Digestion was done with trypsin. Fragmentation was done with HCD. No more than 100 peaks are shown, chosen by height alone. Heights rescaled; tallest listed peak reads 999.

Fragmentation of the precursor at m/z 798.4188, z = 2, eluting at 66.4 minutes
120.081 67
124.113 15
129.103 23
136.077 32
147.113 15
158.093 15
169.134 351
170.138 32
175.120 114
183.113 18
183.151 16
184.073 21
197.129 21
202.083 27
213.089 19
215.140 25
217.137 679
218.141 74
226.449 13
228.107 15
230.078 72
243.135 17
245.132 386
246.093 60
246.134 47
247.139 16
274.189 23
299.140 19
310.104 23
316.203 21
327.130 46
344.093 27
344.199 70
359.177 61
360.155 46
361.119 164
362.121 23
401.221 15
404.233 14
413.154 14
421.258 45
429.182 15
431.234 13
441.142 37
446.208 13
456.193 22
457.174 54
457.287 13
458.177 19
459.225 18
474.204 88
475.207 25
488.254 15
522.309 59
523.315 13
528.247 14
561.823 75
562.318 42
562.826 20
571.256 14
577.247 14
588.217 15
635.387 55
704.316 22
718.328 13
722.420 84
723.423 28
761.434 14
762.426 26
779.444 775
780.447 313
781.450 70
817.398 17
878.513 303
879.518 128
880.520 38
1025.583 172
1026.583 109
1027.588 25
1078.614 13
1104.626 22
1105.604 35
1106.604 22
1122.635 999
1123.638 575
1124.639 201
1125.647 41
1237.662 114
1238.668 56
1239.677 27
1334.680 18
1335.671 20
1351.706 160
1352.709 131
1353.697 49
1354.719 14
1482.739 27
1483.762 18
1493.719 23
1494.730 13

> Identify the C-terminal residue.
Arginine, i.e. R.

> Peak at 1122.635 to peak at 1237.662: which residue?
The residue mass of aspartate (D) is 115.027, which matches the gap of 115.027.

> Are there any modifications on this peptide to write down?
No modifications to list.

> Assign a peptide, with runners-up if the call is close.
IMNDPFVGSLTFVR, probability 99%

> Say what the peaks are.
- immonium F, 120.081
- y(1)-NH3, 158.093
- y(1), 175.120
- internal LT-H2O, 197.129
- internal ND-CO, 202.083
- internal DP, 213.089
- internal LT, 215.140
- a(2), 217.137
- a(2)+i, 218.141
- internal ND, 230.078
- b(2), 245.132
- internal MN, 246.093
- b(2)+i, 246.134
- b(2)+2i, 247.139
- y(2), 274.189
- internal NDP, 327.130
- internal PFV, 344.199
- b(3), 359.177
- internal DPF, 360.155
- internal MND, 361.119
- internal MND+i, 362.121
- internal PFVG, 401.221
- y(3)-NH3, 404.233
- y(3), 421.258
- a(4), 446.208
- b(4)-H2O, 456.193
- b(4)-NH3, 457.174
- b(4)-NH3+i, 458.177
- internal DPFV, 459.225
- b(4), 474.204
- b(4)+i, 475.207
- internal PFVGS, 488.254
- y(4), 522.309
- y(4)+i, 523.315
- y(10)^2, 561.823
- b(5), 571.256
- y(5), 635.387
- b(6), 718.328
- y(6), 722.420
- y(6)+i, 723.423
- y(7)-H2O, 761.434
- y(7), 779.444
- y(7)+i, 780.447
- y(7)+2i, 781.450
- b(7), 817.398
- y(8), 878.513
- y(8)+i, 879.518
- y(8)+2i, 880.520
- y(9), 1025.583
- y(9)+i, 1026.583
- y(9)+2i, 1027.588
- y(10)-H2O, 1104.626
- y(10)-NH3, 1105.604
- y(10)-NH3+i, 1106.604
- y(10), 1122.635
- y(10)+i, 1123.638
- y(10)+2i, 1124.639
- y(10)+3i, 1125.647
- y(11), 1237.662
- y(11)+i, 1238.668
- y(11)+2i, 1239.677
- y(12)-NH3, 1334.680
- y(12), 1351.706
- y(12)+i, 1352.709
- y(13), 1482.739

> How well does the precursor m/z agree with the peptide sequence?
The calculated value is m/z 798.4162, and the resulting error is +3.3 ppm.

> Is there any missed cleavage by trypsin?
No, none.